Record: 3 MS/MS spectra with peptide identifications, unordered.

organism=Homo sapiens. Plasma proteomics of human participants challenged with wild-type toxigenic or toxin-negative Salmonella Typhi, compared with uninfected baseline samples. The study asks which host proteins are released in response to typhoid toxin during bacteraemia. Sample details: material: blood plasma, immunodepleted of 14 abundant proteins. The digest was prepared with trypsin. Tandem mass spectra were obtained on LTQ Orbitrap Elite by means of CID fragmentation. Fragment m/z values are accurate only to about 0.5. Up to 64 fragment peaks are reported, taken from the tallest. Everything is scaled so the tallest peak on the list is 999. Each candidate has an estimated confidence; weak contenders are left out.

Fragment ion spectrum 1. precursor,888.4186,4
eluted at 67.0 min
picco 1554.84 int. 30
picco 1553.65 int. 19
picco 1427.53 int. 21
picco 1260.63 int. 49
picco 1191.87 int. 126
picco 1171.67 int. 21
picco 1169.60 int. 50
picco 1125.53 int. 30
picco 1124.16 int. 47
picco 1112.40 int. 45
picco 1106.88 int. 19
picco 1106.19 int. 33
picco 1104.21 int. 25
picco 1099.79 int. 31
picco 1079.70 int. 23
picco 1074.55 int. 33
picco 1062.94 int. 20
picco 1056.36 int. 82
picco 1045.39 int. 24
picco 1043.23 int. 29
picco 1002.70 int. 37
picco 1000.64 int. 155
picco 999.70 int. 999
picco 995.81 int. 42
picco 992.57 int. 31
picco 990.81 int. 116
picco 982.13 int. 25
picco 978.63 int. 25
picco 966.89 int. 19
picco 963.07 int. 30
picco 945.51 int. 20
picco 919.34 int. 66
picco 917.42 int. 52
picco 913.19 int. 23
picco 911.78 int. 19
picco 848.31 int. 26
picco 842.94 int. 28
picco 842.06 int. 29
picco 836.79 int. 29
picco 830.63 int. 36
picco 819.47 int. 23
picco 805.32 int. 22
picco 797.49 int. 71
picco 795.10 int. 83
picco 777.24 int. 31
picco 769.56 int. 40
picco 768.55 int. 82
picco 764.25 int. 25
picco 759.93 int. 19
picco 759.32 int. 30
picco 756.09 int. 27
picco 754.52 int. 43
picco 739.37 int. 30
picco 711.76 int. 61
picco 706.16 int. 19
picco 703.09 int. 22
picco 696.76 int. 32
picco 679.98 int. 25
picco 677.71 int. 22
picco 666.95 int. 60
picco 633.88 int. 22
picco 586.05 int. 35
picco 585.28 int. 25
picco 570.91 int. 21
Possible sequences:
* KIYMTC[Carbamidomethyl]PDC[Carbamidomethyl]PSSIPTDSSNHQVLEAATESLAK (probable)
Ions assigned: 999.70 -> y19^2 | 1056.36 -> y20^2 | 1099.79 -> y21^2 | 1191.87 -> y23^2 | 795.10 -> y23^3 | 797.49 -> b6 | 1169.60 -> b9 | 990.81 -> y19-H2O^2 | 768.55 -> b13-H2O^2

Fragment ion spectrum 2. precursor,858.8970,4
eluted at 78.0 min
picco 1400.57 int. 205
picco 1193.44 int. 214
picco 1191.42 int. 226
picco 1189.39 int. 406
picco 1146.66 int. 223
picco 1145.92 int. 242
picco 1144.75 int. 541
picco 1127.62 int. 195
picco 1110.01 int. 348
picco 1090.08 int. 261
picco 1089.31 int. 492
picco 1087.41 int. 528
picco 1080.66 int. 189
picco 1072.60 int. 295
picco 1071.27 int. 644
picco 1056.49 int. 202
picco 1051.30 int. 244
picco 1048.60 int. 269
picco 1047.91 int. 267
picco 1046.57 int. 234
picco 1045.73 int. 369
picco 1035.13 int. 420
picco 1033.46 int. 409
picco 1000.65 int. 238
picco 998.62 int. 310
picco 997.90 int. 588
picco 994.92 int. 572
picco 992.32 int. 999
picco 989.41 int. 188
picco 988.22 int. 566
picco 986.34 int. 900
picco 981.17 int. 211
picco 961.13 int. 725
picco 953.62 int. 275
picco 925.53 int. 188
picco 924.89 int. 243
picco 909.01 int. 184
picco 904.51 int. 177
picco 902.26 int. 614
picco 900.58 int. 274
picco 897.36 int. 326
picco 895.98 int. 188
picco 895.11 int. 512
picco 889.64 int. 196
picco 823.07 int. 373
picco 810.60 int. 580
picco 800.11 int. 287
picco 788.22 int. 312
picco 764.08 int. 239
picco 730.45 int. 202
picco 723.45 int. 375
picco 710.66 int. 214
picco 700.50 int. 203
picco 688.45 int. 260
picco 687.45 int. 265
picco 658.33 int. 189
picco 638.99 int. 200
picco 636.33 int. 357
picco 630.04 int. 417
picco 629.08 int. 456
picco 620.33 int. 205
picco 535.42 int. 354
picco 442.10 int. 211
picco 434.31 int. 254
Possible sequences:
* SLLQPNKFGGTIC[Carbamidomethyl]SGDIWDQASC[Carbamidomethyl]SSSTTC[Carbamidomethyl]VR (probable)
Ions assigned: 434.31 -> y3 | 535.42 -> y4 | 636.33 -> y5 | 723.45 -> y6 | 810.60 -> y7 | 897.36 -> y8 | 1144.75 -> y10 | 823.07 -> y14^2 | 1089.31 -> y19^2 | 997.90 -> y27^3 | 629.08 -> b12^2 | 895.11 -> b17^2 | 988.22 -> b18^2 | 1045.73 -> b19^2 | 1110.01 -> b20^2 | 1127.62 -> y10-NH3

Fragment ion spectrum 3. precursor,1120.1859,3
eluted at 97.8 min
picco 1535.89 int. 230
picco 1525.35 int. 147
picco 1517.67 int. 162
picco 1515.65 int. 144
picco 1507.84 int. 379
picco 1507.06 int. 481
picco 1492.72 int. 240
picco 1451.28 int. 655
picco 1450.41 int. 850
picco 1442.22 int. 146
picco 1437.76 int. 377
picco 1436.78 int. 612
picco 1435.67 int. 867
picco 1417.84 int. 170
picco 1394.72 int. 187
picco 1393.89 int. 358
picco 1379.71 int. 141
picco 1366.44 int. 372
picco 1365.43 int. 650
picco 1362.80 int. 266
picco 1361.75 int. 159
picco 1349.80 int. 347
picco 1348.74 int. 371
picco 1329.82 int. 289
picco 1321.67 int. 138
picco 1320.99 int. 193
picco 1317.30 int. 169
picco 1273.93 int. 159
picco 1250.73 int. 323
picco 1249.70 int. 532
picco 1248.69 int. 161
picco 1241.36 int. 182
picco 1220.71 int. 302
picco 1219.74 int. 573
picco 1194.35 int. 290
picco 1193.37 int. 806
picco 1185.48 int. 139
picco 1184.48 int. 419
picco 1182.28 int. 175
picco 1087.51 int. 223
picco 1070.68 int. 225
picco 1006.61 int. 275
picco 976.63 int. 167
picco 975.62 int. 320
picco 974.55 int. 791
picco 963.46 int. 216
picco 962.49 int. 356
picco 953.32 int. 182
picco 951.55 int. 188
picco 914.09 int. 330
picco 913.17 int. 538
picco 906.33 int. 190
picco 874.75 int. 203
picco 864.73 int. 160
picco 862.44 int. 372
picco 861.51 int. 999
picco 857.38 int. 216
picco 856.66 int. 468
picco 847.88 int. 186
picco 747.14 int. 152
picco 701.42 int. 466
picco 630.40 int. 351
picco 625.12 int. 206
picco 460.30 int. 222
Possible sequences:
* IPVVPHNEC[Carbamidomethyl]SEVMSNMVSENMLC[Carbamidomethyl]AGILGDR (secure)
Ions assigned: 460.30 -> y4 | 630.40 -> y6 | 701.42 -> y7 | 861.51 -> y8 | 974.55 -> y9 | 1219.74 -> y11 | 1348.74 -> y12 | 1435.67 -> y13 | 1525.35 -> y27^2 | 1361.75 -> b12 | 1492.72 -> b13 | 747.14 -> b13^2 | 847.88 -> b15^2 | 913.17 -> b16^2 | 962.49 -> b17^2 | 1070.68 -> b19^2 | 1193.37 -> b21^2 | 1249.70 -> b22^2 | 1329.82 -> b23^2 | 1365.43 -> b24^2 | 1393.89 -> b25^2 | 1450.41 -> b26^2 | 1507.06 -> b27^2 | 1087.51 -> y10-H2O | 1517.67 -> y14-NH3 | 862.44 -> y8+i | 975.62 -> y9+i | 1220.71 -> y11+i | 1349.80 -> y12+i | 1436.78 -> y13+i